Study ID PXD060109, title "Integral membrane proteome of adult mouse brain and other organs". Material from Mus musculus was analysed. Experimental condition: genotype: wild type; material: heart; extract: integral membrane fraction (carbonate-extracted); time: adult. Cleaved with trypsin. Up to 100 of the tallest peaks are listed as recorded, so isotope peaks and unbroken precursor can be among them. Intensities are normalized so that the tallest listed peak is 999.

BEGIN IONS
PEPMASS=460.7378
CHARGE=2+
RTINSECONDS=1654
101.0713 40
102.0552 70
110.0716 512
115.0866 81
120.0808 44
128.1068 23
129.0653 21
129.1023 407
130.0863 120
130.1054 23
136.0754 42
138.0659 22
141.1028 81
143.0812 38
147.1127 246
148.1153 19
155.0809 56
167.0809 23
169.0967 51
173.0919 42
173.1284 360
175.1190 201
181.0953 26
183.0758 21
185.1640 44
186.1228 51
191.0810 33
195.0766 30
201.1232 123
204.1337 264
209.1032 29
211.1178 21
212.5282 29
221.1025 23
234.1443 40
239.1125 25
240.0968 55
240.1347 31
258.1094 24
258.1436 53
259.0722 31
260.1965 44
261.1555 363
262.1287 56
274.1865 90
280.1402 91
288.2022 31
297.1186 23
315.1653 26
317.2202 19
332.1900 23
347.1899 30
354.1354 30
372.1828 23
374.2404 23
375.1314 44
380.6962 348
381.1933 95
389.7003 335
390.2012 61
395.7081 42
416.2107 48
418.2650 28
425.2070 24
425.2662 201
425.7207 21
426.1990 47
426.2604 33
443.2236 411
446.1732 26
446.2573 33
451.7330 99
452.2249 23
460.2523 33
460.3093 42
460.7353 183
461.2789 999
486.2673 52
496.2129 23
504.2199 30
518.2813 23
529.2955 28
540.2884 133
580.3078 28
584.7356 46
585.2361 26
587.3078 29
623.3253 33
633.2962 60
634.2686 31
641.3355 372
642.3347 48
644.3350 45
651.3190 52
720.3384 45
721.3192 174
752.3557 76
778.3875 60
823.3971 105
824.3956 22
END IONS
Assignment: AAHTDHLR
Chance of being right: 99%
Other possibilities: none
Molecular formula: C38H61N15O12
Precursor error: -1.5 ppm
Share of listed intensity explained: 31%
Bond coverage: 6 of 7
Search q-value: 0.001
Order not fixed by the main ion series: none
What each peak is:
- 175.1190: y1
- 288.2022: y2
- 540.2884: y4
- 641.3355: y5
- 778.3875: y6
- 389.7003: y6^2
- 143.0812: b2
- 280.1402: b3
- 496.2129: b5
- 623.3253: y5-18
- 380.6962: y6-18^2
- 416.2107: y7-18^2
- 262.1287: b3-18
- 115.0866: a2
- 451.7330: p-18^2
- 452.2249: p-17^2
- 460.7353: p^2
- 110.0716: imm(H)
- 390.2012: y6^2 13C
- 642.3347: y5 13C